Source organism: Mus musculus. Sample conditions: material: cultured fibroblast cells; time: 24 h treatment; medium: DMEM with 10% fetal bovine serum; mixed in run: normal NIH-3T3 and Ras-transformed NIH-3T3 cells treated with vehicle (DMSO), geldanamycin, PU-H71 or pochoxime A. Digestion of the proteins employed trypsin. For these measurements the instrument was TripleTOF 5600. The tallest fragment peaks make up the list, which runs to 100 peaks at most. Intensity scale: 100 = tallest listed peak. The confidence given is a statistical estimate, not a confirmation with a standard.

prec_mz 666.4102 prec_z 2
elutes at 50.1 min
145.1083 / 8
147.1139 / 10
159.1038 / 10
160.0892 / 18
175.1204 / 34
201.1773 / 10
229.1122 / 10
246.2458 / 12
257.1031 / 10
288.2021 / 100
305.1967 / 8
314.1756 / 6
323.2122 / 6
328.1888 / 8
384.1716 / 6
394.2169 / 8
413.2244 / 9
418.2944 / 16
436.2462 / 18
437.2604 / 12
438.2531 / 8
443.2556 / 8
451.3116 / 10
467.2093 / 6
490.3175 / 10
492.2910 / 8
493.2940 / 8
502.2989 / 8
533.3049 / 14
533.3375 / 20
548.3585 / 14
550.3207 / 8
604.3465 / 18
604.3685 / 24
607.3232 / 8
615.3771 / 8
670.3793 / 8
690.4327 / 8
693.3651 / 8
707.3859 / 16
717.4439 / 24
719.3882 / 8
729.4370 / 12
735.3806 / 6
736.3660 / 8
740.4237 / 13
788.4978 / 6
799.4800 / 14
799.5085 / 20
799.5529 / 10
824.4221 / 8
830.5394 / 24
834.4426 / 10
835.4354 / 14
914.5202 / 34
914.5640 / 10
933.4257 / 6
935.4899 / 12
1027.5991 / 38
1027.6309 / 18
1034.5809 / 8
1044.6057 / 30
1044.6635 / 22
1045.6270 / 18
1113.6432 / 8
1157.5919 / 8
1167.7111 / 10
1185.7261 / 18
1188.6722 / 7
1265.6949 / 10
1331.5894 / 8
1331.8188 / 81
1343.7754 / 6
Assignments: 175.12 y1+ | 288.20 y2+ | 328.19 internal LVD | 418.29 b1+ | 502.30 y4+ | 604.37 b3+ | 615.38 y5+ | 717.44 b4+ | 799.51 y7+ | 830.54 b5+ | 914.52 y8+ | 1044.61 b7+ | 1331.82 parent+
Candidates:
1. [+304.2054]-LDAILVDLR | 99%
Elemental formula: C53[13C]7H106N15[15N]O17 | Calculated monoisotopic mass: 1330.8127 Da | Mass error: -5.1 ppm | Intensity explained: 38% | Cleavages seen: 7 of 8 | Species: Mus musculus | Order taken from the database: V6-D7